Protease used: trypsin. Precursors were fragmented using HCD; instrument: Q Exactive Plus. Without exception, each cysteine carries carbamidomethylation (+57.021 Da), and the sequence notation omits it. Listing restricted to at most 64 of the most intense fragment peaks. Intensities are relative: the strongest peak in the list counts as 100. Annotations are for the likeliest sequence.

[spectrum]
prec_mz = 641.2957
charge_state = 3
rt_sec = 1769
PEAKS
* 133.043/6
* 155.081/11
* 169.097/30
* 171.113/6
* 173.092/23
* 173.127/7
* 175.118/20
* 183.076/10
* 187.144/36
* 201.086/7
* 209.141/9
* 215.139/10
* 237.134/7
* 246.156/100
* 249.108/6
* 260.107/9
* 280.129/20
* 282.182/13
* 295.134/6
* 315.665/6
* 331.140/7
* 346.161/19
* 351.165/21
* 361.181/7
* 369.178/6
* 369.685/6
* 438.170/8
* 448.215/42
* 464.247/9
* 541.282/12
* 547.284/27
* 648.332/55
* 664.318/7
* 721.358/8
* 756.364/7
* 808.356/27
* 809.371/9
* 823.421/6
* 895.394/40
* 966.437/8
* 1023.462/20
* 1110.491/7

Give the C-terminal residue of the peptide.
R (arginine).

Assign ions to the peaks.
175.118 -> y1 +R | 246.156 -> y2 +A | 361.181 -> y3 +D | 448.215 -> y4 +S | 547.284 -> y5 +V | 648.332 -> y6 +T | 808.356 -> y7 +C | 895.394 -> y8 +S | 966.437 -> y9 +A | 1023.462 -> y10 +G | 1110.491 -> y11 +S | 201.086 -> b2 +EA | 369.178 -> b4 +PA | 315.665 -> y6-H2O++ | 183.076 -> b2-H2O | 280.129 -> b3-H2O | 351.165 -> b4-H2O | 464.247 -> b5-H2O | 173.092 -> a2 | 169.097 -> int. AP | 260.107 -> int. MQ | 282.182 -> int. PAI | 541.282 -> int. PAIMQ | 133.043 -> C(cam) immonium

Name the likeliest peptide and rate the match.
EAPAIMQASGASCTVSDAR (firm)

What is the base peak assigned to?
m/z 246.156 is assigned as y2, that is, the last 2 residues (AR), charge 1+.

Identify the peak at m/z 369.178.
The ion at m/z 369.178 is b4, corresponding to the first 4 residues (EAPA), charge 1+.